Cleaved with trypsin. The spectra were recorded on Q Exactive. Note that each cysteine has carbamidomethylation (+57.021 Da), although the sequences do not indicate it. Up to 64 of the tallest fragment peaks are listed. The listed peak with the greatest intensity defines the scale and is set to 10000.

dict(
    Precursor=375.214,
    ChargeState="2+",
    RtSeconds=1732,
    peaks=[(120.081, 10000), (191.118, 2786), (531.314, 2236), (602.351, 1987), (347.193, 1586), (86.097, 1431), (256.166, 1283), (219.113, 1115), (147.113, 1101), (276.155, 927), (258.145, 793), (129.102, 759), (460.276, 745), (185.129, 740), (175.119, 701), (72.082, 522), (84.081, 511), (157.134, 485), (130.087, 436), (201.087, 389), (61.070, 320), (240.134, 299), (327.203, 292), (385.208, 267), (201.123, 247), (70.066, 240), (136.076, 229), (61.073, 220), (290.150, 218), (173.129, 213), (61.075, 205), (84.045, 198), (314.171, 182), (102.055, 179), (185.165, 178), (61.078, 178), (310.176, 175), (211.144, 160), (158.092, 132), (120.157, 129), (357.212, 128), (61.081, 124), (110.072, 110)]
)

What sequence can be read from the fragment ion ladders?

The neutral mass of the precursor (m/z 375.214, 2+) is 748.413 Da.

y ladder, read from the C-terminal end, beginning with water plus a proton (19.018):
y1 147.113: +128.095 = K
y2 276.155: +129.042 = E
y3 347.193: +71.038 = A
y4 460.276: +113.083 = L/I
y5 531.314: +71.038 = A
y6 602.351: +71.037 = A
The gap from the last y ion to the whole peptide (MH+) is 147.07, which corresponds to F

Series: b; read from: N-terminus; start: a proton (1.007):
b2 219.113: +218.106 = a gap, perhaps A + F
b3 290.150: +71.037 = A

matched_peptide = FAALAEK; calculated_mass = 748.412 Da. Telling L from I takes more than these masses.

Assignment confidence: firm, 99%
Annotation: 84.045 imm. E-H2O; 84.081 imm. K-NH3; 86.097 imm. L/I; 102.055 imm. E; 120.081 imm. F; 129.102 y1-H2O+; 130.087 y1-NH3+; 147.113 y1+; 157.134 int(AL-CO); 185.129 int(AL); 191.118 a2+; 201.087 int(AE); 219.113 b2+; 256.166 int(AAL); 258.145 y2-H2O+; 276.155 y2+; 290.150 b3+; 314.171 int(LAE); 327.203 int(AALA); 347.193 y3+; 385.208 int(ALAE); 460.276 y4+; 531.314 y5+; 602.351 y6+